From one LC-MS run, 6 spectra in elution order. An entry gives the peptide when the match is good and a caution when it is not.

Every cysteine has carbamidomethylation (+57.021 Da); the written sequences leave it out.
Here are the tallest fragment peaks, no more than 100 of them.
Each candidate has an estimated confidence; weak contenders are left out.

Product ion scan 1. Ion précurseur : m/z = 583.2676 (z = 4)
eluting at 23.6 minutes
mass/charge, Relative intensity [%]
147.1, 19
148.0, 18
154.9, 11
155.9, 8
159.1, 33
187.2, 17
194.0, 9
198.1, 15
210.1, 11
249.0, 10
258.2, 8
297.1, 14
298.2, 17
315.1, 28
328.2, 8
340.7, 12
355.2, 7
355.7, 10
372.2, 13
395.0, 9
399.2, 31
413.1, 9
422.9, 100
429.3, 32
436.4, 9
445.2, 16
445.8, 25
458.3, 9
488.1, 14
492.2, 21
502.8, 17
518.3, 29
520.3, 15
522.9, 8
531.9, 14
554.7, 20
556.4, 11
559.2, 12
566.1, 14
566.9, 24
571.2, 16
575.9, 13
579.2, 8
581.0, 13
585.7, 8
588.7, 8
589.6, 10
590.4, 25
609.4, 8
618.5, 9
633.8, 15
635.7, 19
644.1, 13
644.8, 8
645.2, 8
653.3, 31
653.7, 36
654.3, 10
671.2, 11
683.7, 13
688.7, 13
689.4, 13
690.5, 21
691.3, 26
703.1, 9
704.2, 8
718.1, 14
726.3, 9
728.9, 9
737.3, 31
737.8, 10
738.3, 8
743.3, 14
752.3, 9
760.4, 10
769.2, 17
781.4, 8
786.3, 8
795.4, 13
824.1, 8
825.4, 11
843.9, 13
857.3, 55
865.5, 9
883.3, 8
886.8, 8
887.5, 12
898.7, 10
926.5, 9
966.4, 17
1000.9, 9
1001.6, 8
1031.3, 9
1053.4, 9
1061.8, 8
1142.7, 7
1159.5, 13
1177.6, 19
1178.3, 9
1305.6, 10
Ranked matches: {"ADAGKDANNPAEN(deam)GDAKTDQAQK": "moderate, 70%", "ADAGKDANNPAENGDAKTDQAQ(deam)K": "very low, 20%", "ADAGKDANNPAENGDAKTDQ(deam)AQK": "very low, 10%"}
Too few site-determining ions to place the modification firmly.
Species: Mus musculus
Ions assigned, taking the likeliest candidate: y1 (147.1); a2 (159.1); b2 (187.2); b4-H2O (297.1); b4 (315.1); y3-H2O (328.2); b8 2+ (372.2); b9 2+ (429.3); y11 2+ (588.7); y12 2+ (653.7); y13 2+ (688.7); y6 (690.5); b8-NH3 (726.3); y14 2+ (737.3); b8 (743.3); b9 (857.3); y17 2+ (886.8); y12 (1305.6)

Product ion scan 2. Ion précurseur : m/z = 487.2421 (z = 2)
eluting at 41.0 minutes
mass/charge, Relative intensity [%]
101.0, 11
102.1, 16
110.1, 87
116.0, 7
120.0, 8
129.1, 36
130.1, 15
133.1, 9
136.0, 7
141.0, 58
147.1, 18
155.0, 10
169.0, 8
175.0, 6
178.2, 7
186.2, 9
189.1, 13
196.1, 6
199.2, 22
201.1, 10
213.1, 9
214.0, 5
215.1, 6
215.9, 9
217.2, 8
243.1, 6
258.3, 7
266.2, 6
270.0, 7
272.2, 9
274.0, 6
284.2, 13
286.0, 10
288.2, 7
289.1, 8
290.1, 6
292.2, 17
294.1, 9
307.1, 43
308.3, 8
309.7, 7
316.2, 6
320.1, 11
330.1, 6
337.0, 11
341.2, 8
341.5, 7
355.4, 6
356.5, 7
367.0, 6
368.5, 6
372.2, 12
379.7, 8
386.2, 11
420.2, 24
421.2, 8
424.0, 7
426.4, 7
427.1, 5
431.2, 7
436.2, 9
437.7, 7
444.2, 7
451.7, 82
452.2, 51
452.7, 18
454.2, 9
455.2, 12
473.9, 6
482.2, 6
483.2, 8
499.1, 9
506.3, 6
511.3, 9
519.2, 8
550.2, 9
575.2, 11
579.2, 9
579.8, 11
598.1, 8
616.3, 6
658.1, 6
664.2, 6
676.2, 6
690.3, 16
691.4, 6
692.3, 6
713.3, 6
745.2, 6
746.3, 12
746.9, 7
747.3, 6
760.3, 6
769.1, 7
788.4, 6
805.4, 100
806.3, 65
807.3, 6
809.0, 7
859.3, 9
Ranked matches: {"APN(deam)GNVLCK": "very high, 99%"}
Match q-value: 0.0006 | Species: Mus musculus | Order taken from the database: none
Ions assigned: y1-H2O (129.1); a2 (141.0); y1 (147.1); b2 (169.0); b3 (284.2); y2-H2O (289.1); y2 (307.1); b4 (341.2); y3 (420.2); y3 isotope (421.2); y8 2+ (451.7); b5 (455.2); y4 (519.2); y5-NH3 (616.3); y6 (690.3); y6 isotope (691.4); y7-NH3 (788.4); y7 (805.4); y7 isotope (806.3)

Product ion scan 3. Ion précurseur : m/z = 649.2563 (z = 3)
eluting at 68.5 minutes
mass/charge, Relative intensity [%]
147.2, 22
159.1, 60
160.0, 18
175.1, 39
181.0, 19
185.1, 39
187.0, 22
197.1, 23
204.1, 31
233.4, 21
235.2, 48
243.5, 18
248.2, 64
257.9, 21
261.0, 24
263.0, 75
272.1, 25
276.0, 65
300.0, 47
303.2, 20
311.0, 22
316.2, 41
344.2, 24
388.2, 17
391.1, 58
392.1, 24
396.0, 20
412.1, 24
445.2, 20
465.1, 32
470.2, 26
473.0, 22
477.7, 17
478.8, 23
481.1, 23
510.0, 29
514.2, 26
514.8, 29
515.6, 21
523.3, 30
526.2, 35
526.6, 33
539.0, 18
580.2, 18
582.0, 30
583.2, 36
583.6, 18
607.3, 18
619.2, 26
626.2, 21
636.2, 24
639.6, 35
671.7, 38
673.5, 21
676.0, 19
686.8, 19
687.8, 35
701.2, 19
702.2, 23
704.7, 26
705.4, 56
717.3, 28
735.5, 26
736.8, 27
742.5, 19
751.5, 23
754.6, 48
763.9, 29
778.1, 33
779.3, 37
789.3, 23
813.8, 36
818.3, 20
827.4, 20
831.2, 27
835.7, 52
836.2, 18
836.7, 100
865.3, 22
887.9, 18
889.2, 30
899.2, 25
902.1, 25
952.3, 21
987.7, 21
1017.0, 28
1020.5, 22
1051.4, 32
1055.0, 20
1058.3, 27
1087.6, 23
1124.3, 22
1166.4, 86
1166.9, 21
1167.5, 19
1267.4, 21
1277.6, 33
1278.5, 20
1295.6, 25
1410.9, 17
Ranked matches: {"DCDFLEDGEERN(deam)CTGK": "high, 95%"}
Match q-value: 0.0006 | Species: Mus musculus | Order taken from the database: D1-C2, E10-R11, C13-T14
Ions assigned: y1 (147.2); y2 (204.1); y4 2+ (233.4); a2 (248.2); b2 (276.0); b3 (391.1); y4 (465.1); y9 2+ (526.2); y5 (580.2); y10 2+ (583.6); y12 2+ (704.7); y13 2+ (778.1); y14 2+ (835.7); y7 (865.3); b8 (952.3); y9 (1051.4); y10 (1166.4); y11 (1295.6)

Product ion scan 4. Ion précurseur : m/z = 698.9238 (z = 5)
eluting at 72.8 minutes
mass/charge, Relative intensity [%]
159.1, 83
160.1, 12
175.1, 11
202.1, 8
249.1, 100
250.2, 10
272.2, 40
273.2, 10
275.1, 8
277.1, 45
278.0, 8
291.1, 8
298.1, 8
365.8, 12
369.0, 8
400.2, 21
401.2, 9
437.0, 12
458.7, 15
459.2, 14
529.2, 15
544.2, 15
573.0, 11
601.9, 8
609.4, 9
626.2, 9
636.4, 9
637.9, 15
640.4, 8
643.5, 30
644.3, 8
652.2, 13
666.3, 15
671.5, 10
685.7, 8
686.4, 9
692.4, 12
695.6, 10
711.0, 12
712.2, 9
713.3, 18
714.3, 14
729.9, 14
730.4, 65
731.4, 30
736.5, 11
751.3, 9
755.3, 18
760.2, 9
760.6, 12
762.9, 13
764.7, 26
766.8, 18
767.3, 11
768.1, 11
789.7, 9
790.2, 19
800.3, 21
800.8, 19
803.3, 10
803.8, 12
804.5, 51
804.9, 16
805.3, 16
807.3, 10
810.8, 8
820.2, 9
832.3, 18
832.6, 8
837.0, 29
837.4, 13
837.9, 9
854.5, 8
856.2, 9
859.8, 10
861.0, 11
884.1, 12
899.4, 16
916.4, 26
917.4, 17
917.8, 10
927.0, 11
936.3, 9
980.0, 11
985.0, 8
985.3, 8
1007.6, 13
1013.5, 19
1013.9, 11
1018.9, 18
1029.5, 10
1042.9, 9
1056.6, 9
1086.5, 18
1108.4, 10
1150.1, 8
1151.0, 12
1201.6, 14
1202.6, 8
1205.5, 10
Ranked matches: {"FECNSGFKIEGHKEIHCSEN(deam)GLWSNEKPR": "high, 95%"}
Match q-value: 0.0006 | Species: Mus musculus | Order taken from the database: F1-E2, N4-H12, K13-E14, I15-E19
Ions assigned: immonium W (159.1); y1 (175.1); a2 (249.1); y2 (272.2); b2 (277.1); y3 (400.2); b3 (437.0); y4 (529.2); y5 (643.5); y6-NH3 (713.3); y6 (730.4); y6 isotope (731.4); b14 2+ (832.3); y7-NH3 (899.4); y7 (916.4); y7 isotope (917.4); y8 (1029.5); y17 2+ (1042.9); y9 (1086.5); y10 (1201.6); y10 isotope (1202.6)

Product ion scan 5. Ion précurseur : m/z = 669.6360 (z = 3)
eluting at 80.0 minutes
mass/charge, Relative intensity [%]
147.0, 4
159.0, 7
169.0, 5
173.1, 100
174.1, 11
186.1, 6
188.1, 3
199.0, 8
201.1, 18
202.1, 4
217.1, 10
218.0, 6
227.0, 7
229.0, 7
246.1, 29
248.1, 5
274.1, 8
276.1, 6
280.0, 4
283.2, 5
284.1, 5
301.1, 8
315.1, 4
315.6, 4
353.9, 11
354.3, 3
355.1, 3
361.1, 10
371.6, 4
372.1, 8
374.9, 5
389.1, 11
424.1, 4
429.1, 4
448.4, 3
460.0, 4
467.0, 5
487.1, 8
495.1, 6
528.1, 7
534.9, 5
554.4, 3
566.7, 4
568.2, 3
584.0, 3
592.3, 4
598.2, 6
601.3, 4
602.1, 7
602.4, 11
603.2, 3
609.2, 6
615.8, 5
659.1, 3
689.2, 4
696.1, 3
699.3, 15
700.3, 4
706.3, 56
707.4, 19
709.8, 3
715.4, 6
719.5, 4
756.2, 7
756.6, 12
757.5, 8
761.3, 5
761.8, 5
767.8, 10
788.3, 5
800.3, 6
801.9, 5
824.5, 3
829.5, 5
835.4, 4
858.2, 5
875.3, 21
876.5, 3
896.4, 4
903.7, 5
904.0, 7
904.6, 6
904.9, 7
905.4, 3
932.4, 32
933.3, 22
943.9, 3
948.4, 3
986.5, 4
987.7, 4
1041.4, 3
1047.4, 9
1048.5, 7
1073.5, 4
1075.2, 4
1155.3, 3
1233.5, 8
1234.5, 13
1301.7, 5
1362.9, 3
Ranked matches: {"SICIN(deam)GKWDPEPNCTSK": "high, 90%"}
Species: Mus musculus | Order taken from the database: S1-I2, I4-N5, G6-K7, N13-S16
Ions assigned: y1 (147.0); immonium W (159.0); a2 (173.1); b2 (201.1); y2-NH3 (217.1); y6 2+ (353.9); b3 (361.1); y5 (609.2); y6 (706.3); y6 isotope (707.4); y12 2+ (709.8); y7 (835.4); y15 2+ (904.0); y8 (932.4); y8 isotope (933.3); y9 (1047.4); y9 isotope (1048.5); y10 (1233.5); b11 (1301.7)

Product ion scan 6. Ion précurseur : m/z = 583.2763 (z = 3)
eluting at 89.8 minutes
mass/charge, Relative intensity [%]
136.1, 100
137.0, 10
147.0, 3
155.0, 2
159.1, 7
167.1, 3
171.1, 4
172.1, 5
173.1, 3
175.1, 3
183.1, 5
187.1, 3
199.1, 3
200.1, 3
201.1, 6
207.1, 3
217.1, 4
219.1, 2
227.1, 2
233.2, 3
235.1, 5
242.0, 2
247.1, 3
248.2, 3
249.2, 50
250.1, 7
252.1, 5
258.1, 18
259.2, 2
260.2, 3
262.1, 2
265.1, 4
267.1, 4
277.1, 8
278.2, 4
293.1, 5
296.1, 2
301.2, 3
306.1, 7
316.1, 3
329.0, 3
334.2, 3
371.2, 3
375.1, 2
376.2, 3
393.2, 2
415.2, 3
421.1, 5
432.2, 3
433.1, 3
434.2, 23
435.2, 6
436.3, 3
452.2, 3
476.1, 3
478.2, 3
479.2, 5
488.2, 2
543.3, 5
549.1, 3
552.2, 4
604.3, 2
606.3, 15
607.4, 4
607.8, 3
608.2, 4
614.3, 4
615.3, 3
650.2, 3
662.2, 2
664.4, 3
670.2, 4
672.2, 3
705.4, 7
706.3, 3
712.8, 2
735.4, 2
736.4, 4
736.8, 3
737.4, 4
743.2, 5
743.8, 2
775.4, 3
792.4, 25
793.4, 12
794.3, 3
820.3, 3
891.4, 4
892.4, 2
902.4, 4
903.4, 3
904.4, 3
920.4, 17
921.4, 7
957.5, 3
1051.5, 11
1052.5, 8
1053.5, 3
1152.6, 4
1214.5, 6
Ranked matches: {"YLGAEYMQSVGN(deam)MRK": "high, 95%"}
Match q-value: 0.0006 | Species: Mus musculus | Order taken from the database: Y1-L2, A4-E5, G11-N12, M13-R14
Ions assigned: immonium Y (136.1); y1 (147.0); a2 (249.2); b2 (277.1); a3 (306.1); b3-H2O (316.1); b3 (334.2); y3 (434.2); y3 isotope (435.2); y5 (606.3); y5 isotope (607.4); y10 2+ (607.8); y6 (705.4); y6 isotope (706.3); y13 2+ (736.4); y7 (792.4); y7 isotope (793.4); y8 (920.4); y8 isotope (921.4); y9 (1051.5); y9 isotope (1052.5); y10 (1214.5)

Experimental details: In terms of species, the sample is from Mus musculus. Proteolysis: trypsin. Fragment tolerance: 0.5 m/z.